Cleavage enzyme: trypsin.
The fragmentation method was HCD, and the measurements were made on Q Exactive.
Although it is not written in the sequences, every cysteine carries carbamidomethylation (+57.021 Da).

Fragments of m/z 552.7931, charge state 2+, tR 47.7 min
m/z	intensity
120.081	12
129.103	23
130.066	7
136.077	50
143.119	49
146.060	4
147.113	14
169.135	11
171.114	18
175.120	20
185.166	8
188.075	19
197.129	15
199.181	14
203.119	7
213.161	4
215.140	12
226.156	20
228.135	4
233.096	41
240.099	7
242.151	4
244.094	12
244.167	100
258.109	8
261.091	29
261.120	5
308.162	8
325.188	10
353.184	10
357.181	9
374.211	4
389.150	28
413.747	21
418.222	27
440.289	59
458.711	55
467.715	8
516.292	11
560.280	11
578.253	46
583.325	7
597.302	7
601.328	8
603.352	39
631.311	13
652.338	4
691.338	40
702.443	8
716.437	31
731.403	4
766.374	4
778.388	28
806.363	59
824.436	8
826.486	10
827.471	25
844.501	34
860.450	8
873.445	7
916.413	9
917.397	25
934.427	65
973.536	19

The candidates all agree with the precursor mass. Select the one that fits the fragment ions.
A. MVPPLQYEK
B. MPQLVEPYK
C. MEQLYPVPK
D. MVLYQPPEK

Answer: C (MEQLYPVPK).

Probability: 99%
Matched peaks: 147.11 y1 +K, 244.17 y2 +P, 440.29 y4 +PV, 603.35 y5 +Y, 716.44 y6 +L, 844.50 y7 +Q, 973.54 y8 +E, 261.09 b2 +ME, 389.15 b3 +Q, 129.10 y1-18, 226.16 y2-18, 827.47 y7-17, 233.10 a2, 374.21 internal LYP, 136.08 Y immonium